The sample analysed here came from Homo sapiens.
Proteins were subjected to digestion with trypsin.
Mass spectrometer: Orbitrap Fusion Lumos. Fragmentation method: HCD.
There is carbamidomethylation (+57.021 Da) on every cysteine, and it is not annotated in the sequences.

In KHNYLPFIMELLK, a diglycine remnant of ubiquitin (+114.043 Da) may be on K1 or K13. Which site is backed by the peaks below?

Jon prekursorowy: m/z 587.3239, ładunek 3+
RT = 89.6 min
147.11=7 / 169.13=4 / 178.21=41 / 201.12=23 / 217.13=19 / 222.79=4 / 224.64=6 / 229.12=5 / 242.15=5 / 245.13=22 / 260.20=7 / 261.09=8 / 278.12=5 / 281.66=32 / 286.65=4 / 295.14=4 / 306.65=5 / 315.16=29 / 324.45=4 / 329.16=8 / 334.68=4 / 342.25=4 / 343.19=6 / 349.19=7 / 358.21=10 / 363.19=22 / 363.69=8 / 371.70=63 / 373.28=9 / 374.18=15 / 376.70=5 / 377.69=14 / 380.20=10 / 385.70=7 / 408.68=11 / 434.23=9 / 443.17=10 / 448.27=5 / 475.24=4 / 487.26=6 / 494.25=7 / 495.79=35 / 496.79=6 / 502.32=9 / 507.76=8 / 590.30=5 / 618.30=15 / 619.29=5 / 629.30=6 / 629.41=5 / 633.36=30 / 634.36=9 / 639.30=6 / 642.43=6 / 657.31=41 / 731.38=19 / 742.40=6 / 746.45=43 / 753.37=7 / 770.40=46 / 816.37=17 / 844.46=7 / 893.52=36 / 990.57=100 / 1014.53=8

The observation of y6 at 746.45, b5 at 770.40 and y8 at 990.57 is consistent with K1 and inconsistent with K13. The answer is K1, corresponding to K[+114.0429]HNYLPFIMELLK.

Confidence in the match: secure, 99%
Peak identities: 990.57: y8, 770.40: b5, 746.45: y6, 657.31: b4, 893.52: y7, 495.79: y8++, 633.36: y5, 245.13: int(PF), 217.13: int(PF-CO), 731.38: int(PFIMEL), 374.18: int(IME), 380.20: b2, 358.21: int(LPF), 434.23: b6++, 373.28: y3, 261.09: int(ME), 329.16: b4++, 507.76: b7++, 494.25: b3, 385.70: b5++, 260.20: y2, 147.11: y1, 753.37: b5-NH3, 742.40: a5, 487.26: int(IMEL), 639.30: b4-H2O, 376.70: b5-H2O++, 278.12: int(NY)